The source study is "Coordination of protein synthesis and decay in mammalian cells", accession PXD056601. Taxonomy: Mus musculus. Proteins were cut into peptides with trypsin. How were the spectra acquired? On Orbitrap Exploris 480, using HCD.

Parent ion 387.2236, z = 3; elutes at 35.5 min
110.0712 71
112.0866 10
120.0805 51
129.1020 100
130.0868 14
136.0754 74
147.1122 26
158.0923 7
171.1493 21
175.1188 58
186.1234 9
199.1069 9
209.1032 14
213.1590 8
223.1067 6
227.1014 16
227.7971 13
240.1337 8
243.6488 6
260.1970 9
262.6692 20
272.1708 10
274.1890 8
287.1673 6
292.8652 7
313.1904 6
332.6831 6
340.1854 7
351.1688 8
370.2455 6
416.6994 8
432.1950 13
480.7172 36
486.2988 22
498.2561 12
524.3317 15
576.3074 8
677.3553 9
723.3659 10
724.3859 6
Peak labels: 147.1122: y1; 260.1970: y2; 486.2988: y4; 243.6488: y4^2+; 724.3859: y6; 129.1020: y1-H2O; 130.0868: y1-NH3; 340.1854: int. PEL; 110.0712: immonium H
ID: KAHVTHPELK
Confidence: fairly high
Runners-up: none close
Modified residues: none; Molecular formula: C52H86N16O14; Precursor mass error: -1.7 ppm; Explained intensity: 35%; Cleavages seen: 4 of 9; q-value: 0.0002; Organism: Mus musculus; Precursor neutral mass: 1158.649 Da